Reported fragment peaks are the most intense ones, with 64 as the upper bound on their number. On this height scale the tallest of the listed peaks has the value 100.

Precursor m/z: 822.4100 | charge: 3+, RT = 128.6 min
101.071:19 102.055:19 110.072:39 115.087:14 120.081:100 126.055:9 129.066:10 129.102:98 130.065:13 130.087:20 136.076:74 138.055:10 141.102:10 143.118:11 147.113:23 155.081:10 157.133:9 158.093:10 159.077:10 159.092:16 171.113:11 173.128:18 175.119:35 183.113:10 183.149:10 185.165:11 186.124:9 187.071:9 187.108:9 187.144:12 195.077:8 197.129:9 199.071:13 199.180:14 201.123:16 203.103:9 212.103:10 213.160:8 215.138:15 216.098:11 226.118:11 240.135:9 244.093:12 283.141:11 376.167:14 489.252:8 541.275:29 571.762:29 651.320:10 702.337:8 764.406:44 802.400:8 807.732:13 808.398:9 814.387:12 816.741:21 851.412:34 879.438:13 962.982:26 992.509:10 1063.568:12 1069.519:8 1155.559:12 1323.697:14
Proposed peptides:
#1 RATPDGSERGDFLALDLGGTNFR - high, 90%
Chemical formula: C105H165N33O36
Monoisotopic mass: 2464.2095 Da
Precursor mass error: -0.5 ppm
Intensity explained: 36%
Taxon: Homo sapiens
Precursor neutral mass: 2464.208 Da
Peak annotations:
102.055 immonium E
120.081 immonium F
158.093 y_1-NH3
175.119 y_1
216.098 internal GGT
541.275 b_5
571.762 b_11 2+
651.320 y_6
764.406 y_7
816.741 prec-NH3 3+
851.412 b_16 2+
879.438 y_8
962.982 y_18 2+
992.509 y_9
1063.568 y_10
1323.697 y_12

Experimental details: Sampled organism(s): Homo sapiens. Cytoplasmic protein fraction of PBMCs, tryptic digest, shotgun LC-MS/MS on a Q Exactive. Sample details: material: peripheral blood mononuclear cells; treatment: inflammatory stimulation plus dexamethasone; extract: cytoplasmic proteins. Fragmentation used: HCD.